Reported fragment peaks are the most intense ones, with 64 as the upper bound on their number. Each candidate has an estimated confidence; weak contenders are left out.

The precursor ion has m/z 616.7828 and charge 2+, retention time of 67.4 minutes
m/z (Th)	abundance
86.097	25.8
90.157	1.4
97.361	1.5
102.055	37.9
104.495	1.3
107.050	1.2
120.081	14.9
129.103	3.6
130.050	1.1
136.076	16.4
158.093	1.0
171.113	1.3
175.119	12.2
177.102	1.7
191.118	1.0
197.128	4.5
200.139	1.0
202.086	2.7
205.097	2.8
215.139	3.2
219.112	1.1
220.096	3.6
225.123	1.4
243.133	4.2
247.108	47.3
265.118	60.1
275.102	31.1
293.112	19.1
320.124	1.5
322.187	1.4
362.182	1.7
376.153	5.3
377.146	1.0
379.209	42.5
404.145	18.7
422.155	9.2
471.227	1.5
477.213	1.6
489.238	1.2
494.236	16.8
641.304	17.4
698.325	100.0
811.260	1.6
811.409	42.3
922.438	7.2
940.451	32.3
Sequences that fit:
1) EYELGFDGFR [firm]
Mods: none
Chemical formula: C57H77N13O18
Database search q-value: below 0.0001
Species: Paracoccus denitrificans
Order not shown by the fragments: E1-Y2
Identified fragments: y1 175.119 | y2 322.187 | y3 379.209 | y4 494.236 | y5 641.304 | y6 698.325 | y7 811.409 | y8 940.451 | b2 293.112 | b3 422.155 | y1-17 158.093 | y3-17 362.182 | y4-17 477.213 | y8-18 922.438 | b2-18 275.102 | b3-18 404.145 | a1 102.055 | a2 265.118 | LG internal 171.113 | GF-28 internal 177.102 | GF internal 205.097 | EL-28 internal 215.139 | EL-18 internal 225.123 | EL internal 243.133 | GFD internal 320.124 | GFDG internal 377.146 | immonium L/I 86.097 | immonium F 120.081 | immonium Y 136.076

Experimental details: The sample was obtained from Paracoccus denitrificans SD1. Sample details: material: cells. The sample was digested using trypsin. For these measurements the instrument was Orbitrap Exploris 480 and fragmentation was done by HCD.